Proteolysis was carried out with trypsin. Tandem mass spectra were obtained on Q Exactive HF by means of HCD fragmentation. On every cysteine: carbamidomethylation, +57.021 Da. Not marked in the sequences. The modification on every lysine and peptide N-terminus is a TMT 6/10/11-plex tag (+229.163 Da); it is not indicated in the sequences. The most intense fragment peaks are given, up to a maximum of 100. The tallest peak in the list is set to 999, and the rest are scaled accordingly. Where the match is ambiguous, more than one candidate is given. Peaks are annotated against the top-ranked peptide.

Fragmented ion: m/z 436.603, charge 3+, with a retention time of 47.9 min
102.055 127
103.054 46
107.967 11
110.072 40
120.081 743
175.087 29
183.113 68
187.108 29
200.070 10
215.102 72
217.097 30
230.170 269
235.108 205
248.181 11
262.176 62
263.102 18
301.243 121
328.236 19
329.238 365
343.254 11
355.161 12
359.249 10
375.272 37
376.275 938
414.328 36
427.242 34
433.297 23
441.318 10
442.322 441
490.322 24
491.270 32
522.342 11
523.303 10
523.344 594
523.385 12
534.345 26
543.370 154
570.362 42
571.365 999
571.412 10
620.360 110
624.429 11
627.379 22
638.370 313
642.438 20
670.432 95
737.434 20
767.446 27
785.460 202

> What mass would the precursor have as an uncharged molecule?
Computed: 1306.787 Da. Method: (m/z − 1.00728) × 3.

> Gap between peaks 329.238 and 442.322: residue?
Gap: 113.084 | Match: leucine or isoleucine (L/I) | Residue mass: 113.084

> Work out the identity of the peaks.
y1 376.275 | y2 523.344 | y2++ 262.176 | y3 638.370 | y4 737.434 | b1 329.238 | b2 442.322 | b3 571.365 | b4 670.432 | b5 785.460 | y1-NH3 359.249 | y3-H2O 620.360 | b5-H2O 767.446 | a1 301.243 | a2 414.328 | a3 543.370 | a4 642.438 | int(VD-CO) 187.108 | int(VD) 215.102 | int(DF-CO) 235.108 | int(DF) 263.102 | imm(E) 102.055 | imm(F) 120.081 | cleaved tag 230.170

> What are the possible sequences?
VLEVDFK, 0.99

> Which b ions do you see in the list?
b1, b2, b3, b4 and b5.

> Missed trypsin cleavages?
No site was missed.

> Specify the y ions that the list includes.
y1, y2, y3 and y4.